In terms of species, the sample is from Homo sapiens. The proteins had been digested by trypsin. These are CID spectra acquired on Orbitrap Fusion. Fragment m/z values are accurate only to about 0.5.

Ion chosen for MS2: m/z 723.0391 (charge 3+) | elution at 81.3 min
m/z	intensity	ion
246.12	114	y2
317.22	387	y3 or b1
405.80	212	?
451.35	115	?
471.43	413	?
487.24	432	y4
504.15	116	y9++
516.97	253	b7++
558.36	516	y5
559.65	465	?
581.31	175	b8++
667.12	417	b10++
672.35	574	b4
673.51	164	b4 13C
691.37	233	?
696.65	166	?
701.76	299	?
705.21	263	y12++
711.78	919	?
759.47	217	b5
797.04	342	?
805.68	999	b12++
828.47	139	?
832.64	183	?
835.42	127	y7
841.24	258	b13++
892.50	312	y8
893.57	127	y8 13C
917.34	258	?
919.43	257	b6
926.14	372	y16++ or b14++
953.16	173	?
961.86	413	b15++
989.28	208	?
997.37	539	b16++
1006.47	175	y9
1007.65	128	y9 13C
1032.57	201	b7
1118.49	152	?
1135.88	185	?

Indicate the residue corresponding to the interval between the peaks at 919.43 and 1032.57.
The spacing comes out at 113.14. That corresponds to leucine or isoleucine (L/I), residue mass 113.08.

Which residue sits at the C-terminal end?
Arginine (R).

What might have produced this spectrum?
1. [TMT6plex]-SELISC[Carbamidomethyl]IENGNYAK[Acetyl]AAR [near certain, 99%]

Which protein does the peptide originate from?
Bromodomain-containing protein 1 (BRD1, O95696), residues 890 to 906.

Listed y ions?
y2, y4, y5, y7, y8, y9 and y12.

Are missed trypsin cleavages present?
Zero.